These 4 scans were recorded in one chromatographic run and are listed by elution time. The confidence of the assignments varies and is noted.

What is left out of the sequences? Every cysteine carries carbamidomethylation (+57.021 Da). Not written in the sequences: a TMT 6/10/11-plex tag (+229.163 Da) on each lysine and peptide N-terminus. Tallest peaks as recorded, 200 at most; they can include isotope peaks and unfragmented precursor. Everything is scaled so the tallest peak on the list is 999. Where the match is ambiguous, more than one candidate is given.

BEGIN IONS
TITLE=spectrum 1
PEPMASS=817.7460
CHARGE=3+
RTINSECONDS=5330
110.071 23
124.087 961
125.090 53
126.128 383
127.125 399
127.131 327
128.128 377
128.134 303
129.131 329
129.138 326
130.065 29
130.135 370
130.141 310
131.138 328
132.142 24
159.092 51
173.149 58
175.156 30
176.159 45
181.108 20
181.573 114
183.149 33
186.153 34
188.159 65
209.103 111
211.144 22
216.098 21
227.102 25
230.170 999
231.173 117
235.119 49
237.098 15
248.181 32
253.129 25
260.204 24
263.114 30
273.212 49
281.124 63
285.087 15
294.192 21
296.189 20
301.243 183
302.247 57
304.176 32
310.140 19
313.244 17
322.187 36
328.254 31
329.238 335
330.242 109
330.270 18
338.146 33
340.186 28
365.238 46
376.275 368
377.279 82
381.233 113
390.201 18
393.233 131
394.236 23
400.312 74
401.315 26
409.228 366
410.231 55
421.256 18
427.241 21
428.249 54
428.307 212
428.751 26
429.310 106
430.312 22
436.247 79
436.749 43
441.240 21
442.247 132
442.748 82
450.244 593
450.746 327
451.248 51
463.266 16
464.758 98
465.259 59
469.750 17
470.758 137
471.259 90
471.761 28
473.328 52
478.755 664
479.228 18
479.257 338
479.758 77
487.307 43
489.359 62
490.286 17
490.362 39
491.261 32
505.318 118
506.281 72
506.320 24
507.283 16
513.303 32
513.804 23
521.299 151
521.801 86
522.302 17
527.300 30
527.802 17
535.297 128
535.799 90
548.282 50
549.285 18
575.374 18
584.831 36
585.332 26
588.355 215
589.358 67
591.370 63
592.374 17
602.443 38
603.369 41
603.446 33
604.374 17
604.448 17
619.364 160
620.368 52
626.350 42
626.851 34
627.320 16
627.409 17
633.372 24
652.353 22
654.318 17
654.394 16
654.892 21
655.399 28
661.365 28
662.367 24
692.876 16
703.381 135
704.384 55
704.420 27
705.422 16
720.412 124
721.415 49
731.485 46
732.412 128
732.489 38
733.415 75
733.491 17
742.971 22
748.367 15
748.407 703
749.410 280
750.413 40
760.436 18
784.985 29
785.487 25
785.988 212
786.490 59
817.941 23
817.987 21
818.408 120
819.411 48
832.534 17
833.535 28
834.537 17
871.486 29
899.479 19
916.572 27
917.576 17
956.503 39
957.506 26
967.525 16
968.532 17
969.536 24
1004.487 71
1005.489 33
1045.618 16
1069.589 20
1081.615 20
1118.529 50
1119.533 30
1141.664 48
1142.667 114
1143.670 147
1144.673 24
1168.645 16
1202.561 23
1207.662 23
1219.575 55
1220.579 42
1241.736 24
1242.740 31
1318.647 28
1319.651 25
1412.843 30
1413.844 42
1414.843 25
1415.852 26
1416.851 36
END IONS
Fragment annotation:
376.28  y1 +K
505.32  y2 +E
652.35  y3 +M(+15.99)
393.23  b1 +Y
506.28  b2 +P(+15.99)
619.36  b3 +I
748.41  b4 +E
1168.65  b8
584.83  b8^2
487.31  y2-H2O
588.36  y3-CH4SO
703.38  y4-CH4SO
818.41  y5-CH4SO
1004.49  y6-CH4SO
1118.53  y7-CH4SO
1219.58  y8-CH4SO
626.35  b9-H2O^2
365.24  a1
591.37  a3
720.41  a4
110.07  Imm-H
159.09  Imm-W
230.17  intact tag
126.13  reporter ion
127.13  reporter ion
127.13  reporter ion
128.13  reporter ion
128.13  reporter ion
129.13  reporter ion
129.14  reporter ion
130.14  reporter ion
130.14  reporter ion
131.14  reporter ion
132.14  reporter ion+i
231.17  intact tag+i
377.28  y1+i
394.24  b1+i
506.32  y2+i
507.28  b2+i
585.33  b8^2+i
589.36  y3-CH4SO+i
592.37  a3+i
620.37  b3+i
626.85  b9-H2O^2+i
704.38  y4-CH4SO+i
721.42  a4+i
749.41  b4+i
750.41  b4+2i
819.41  y5-CH4SO+i
1005.49  y6-CH4SO+i
1119.53  y7-CH4SO+i
1220.58  y8-CH4SO+i
Likeliest peptide: YP(+15.99)IEHGIITNWDDM(+15.99)EK [65%]; or none of these [35%]

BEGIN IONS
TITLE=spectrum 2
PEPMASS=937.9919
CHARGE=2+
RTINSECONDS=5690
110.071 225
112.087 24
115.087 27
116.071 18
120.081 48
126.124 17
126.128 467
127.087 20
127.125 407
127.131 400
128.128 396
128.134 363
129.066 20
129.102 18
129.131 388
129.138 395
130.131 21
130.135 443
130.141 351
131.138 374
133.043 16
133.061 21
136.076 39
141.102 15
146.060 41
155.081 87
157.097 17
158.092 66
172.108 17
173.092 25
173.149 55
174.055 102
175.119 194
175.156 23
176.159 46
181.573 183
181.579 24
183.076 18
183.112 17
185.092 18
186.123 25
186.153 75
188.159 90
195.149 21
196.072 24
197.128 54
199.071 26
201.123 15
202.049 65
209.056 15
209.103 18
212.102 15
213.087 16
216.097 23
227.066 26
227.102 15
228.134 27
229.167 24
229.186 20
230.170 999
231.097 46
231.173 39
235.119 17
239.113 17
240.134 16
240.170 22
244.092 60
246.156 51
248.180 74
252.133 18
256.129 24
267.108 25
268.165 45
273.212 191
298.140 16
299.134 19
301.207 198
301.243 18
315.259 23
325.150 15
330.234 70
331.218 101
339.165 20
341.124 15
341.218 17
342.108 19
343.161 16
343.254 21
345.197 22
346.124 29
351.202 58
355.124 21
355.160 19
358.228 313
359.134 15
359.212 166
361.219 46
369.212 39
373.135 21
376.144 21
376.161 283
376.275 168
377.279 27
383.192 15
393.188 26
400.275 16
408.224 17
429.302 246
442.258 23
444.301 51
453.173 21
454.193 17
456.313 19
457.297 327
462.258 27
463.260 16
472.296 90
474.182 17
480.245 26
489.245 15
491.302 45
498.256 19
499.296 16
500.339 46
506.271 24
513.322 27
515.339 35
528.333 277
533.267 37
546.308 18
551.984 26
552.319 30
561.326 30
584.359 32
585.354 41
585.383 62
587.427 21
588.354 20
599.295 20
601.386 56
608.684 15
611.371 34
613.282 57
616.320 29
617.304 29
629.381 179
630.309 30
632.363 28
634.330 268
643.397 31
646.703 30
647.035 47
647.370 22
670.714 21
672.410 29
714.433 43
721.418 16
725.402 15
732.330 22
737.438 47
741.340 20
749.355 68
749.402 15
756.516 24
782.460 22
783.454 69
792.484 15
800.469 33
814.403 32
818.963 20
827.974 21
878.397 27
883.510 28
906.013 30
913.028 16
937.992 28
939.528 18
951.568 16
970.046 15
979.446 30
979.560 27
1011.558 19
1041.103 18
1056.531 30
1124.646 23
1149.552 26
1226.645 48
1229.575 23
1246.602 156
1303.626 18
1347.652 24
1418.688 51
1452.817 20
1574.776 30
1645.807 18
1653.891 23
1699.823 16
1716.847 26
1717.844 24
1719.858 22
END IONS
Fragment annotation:
175.12  y1 +R
393.19  y2 +W(+31.99)
506.27  y3 +L
634.33  y4 +Q
749.36  y5 +D
878.40  y6 +E
979.45  y7 +T
1149.55  y9 +GL
1246.60  y10 +P
1347.65  y11 +T
1418.69  y12 +A
1574.78  y14 +GV
301.21  b1 +A
358.23  b2 +G
457.30  b3 +V
528.33  b4 +A
629.38  b5 +T
783.45  b7 +PG
158.09  y1-NH3
376.16  y2-NH3
489.25  y3-NH3
616.32  y4-H2O
617.30  y4-NH3
732.33  y5-NH3
1229.58  y10-NH3
611.37  b5-H2O
273.21  a1
330.23  a2
429.30  a3
500.34  a4
601.39  a5
937.99  parent^2
127.09  internal PG-CO
129.10  internal GV-CO
155.08  internal PG
157.10  internal GV
173.09  internal AT
213.09  internal TE-H2O
216.10  internal DQ-CO
228.13  internal GVA
231.10  internal TE
244.09  internal DQ
256.13  internal TPG
268.17  internal PGL
346.12  internal TED
355.12  internal EDQ-H2O
369.21  internal VATP
373.14  internal EDQ
474.18  internal TEDQ
498.26  internal PGLTE
613.28  internal PGLTED
112.09  Imm-R-NH3
230.17  intact tag
126.12  reporter ion
126.13  reporter ion
127.13  reporter ion
127.13  reporter ion
128.13  reporter ion
128.13  reporter ion
129.13  reporter ion
129.14  reporter ion
130.13  reporter ion
130.14  reporter ion
130.14  reporter ion
131.14  reporter ion
231.17  intact tag+i
Likeliest peptide: AGVATPGLTEDQLW(+31.99)R [90%]
Precursor mass error: -2.4 ppm
Matched intensity: 67%
Protein match: Sideroflexin-3 (Sfxn3, Q91V61)

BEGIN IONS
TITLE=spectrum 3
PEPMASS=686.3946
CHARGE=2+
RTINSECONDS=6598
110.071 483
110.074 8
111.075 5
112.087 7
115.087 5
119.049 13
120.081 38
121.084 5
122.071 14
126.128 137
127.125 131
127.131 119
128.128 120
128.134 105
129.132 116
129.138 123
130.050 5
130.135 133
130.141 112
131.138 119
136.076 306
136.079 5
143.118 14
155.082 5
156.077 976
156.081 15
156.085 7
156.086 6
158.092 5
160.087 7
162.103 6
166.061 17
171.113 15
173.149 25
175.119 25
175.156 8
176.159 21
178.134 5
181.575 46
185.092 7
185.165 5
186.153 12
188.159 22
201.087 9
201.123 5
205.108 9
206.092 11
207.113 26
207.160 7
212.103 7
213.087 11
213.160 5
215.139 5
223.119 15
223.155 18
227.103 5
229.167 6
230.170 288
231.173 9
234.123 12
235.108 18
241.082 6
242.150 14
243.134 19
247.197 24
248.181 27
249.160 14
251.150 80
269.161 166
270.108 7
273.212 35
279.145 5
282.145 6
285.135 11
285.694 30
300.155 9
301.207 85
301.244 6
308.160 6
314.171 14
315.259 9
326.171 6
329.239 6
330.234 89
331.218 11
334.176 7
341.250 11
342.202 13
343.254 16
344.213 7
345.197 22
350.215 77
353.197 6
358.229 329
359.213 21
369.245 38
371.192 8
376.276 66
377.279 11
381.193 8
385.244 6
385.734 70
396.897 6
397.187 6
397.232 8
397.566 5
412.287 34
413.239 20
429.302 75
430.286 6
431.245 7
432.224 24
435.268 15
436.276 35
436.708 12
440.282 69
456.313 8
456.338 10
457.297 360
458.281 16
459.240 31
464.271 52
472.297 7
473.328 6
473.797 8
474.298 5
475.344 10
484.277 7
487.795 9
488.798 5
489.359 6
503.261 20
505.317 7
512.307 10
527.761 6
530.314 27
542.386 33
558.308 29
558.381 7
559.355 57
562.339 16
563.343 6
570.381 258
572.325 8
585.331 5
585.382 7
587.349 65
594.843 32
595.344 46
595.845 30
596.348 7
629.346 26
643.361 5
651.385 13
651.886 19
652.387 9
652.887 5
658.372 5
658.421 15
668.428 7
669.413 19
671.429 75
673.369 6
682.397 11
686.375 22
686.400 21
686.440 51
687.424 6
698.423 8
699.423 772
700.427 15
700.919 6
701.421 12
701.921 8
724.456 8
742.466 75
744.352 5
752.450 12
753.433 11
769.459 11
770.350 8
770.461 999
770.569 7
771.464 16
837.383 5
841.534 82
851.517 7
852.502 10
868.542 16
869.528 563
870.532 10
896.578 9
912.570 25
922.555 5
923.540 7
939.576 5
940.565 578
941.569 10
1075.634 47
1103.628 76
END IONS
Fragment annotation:
156.08  y1 +H
269.16  y2 +L
432.22  y3 +Y
503.26  y4 +A
673.37  y6 +AV
358.23  b1 +Q
457.30  b2 +V
570.38  b3 +L
699.42  b4 +E
770.46  b5 +A
869.53  b6 +V
940.57  b7 +A
1103.63  b8 +Y
251.15  y2-H2O
682.40  b4-NH3
752.45  b5-H2O
753.43  b5-NH3
851.52  b6-H2O
852.50  b6-NH3
922.56  b7-H2O
923.54  b7-NH3
330.23  a1
429.30  a2
542.39  a3
671.43  a4
742.47  a5
841.53  a6
912.57  a7
1075.63  a8
143.12  internal AV-CO
171.11  internal AV
185.17  internal VL-CO
201.09  internal EA
207.11  internal AY-CO
213.16  internal VL
215.14  internal LE-CO
235.11  internal AY
242.15  internal AVA
243.13  internal LE
282.15  internal EAV-H2O
300.16  internal EAV
314.17  internal LEA
334.18  internal VAY
342.20  internal VLE
371.19  internal EAVA
413.24  internal VLEA
110.07  Imm-H
136.08  Imm-Y
230.17  intact tag
126.13  reporter ion
127.13  reporter ion
127.13  reporter ion
128.13  reporter ion
128.13  reporter ion
129.13  reporter ion
129.14  reporter ion
130.14  reporter ion
130.14  reporter ion
131.14  reporter ion
111.08  Imm-H+i
231.17  intact tag+i
700.43  b4+i
771.46  b5+i
870.53  b6+i
941.57  b7+i
Likeliest peptide: QVLEAVAYLH [99%]
Precursor mass error: -1.1 ppm
Matched intensity: 79%
Protein match: CaM kinase-like vesicle-associated protein (Camkv, Q3UHL1)
Specificity: one end was not made by the enzyme

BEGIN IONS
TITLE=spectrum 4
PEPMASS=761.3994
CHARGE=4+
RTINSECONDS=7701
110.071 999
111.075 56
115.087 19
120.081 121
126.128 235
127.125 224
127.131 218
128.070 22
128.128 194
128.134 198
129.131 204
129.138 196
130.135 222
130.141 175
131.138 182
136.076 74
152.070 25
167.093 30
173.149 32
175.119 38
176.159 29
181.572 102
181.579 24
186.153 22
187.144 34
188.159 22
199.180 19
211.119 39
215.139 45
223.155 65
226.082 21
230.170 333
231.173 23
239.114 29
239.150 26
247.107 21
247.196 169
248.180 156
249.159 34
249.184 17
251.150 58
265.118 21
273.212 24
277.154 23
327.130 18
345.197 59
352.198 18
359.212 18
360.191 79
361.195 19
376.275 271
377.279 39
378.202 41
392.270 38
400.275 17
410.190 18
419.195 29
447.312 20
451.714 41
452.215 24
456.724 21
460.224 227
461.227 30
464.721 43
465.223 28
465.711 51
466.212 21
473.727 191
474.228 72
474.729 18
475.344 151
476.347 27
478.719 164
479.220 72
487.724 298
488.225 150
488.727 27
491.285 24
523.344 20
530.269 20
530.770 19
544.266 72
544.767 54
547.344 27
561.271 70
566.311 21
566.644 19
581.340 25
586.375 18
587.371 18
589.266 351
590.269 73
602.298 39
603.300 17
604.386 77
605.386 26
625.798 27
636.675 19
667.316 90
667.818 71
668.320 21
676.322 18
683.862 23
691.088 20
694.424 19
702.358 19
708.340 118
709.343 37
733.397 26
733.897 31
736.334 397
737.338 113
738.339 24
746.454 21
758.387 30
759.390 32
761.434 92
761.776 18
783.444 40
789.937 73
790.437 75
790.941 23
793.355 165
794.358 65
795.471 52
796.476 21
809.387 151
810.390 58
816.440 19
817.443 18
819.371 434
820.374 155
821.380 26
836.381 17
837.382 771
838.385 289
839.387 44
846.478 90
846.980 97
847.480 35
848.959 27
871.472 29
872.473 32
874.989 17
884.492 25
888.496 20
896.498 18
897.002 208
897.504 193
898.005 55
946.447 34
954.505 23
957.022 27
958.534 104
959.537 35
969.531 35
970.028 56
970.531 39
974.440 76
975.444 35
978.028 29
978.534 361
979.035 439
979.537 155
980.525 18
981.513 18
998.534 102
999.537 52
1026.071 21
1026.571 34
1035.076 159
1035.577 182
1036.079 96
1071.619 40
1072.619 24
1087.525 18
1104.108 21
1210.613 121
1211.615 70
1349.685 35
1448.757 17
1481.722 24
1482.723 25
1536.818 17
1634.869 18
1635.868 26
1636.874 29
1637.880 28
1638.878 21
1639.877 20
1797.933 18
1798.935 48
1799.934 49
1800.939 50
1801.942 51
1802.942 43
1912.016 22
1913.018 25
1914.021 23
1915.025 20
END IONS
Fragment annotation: nothing assigned
Likeliest peptide: none found

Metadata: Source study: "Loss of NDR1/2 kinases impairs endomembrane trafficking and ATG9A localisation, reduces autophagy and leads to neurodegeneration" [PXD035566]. The sample analysed here came from Mus musculus. Hippocampus lysis, trypsin digestion, TMT 10-plex labelling, pooling, C18 cleanup, sequential TiO2/Fe-NTA phosphoenrichment (flow-through for total proteome), high-pH reversed-phase fractionation; DDA on Orbitrap Eclipse with HCD MS2 or SPS MS3. Proteolytic enzyme: trypsin. The measurements used Orbitrap Eclipse as the mass spectrometer and HCD for fragmentation.